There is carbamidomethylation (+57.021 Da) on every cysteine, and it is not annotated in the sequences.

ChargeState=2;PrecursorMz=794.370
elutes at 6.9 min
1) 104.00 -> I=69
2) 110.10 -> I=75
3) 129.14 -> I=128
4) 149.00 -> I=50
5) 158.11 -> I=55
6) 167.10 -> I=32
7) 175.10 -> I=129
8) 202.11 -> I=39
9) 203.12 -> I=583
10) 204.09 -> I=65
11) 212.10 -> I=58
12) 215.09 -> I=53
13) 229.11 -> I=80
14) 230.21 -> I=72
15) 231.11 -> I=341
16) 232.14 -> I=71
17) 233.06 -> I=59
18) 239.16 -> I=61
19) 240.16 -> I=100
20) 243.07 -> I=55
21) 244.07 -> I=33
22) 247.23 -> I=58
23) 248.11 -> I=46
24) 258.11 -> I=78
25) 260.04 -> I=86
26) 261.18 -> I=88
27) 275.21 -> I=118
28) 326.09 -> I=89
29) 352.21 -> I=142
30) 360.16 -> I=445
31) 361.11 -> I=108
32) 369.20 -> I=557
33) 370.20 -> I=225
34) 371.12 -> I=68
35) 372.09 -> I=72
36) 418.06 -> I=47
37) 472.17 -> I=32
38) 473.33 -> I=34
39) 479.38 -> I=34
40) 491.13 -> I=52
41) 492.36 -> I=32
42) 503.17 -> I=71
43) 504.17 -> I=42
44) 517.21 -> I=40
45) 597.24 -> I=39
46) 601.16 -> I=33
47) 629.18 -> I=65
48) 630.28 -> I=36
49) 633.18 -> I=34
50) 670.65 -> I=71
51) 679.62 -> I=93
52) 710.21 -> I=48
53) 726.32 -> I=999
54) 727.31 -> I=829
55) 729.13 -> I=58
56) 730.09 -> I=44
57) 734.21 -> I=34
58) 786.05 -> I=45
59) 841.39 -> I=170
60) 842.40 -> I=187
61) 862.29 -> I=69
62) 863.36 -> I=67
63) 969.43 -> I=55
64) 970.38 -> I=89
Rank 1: MVEMQKDPMEPPR
P(correct): 99%
Molecular formula: C66H110N18O21S3
Explained intensity: 50%
Bonds covered: 9 of 12
Measured neutral mass: 1586.725 Da
Residues the ladder does not order: M1-V2, M9-E10
Assigned peaks: y1-NH3 158.11, y1 175.10, a2 203.12, b2 231.11, y3-NH3 352.21, b3 360.16, b3 isotope 361.11, y3 369.20, b4-H2O 473.33, b4 491.13, b5-H2O 601.16, y5 629.18, y11++ 679.62, y6 726.32, y7 841.39, b7 862.29, y8 969.43

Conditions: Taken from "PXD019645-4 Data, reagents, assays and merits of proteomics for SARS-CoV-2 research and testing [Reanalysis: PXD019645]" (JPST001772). For digestion, trypsin was used. Note that the instrument was Orbitrap Fusion Lumos. Expect fragment mass errors of up to 0.5 m/z.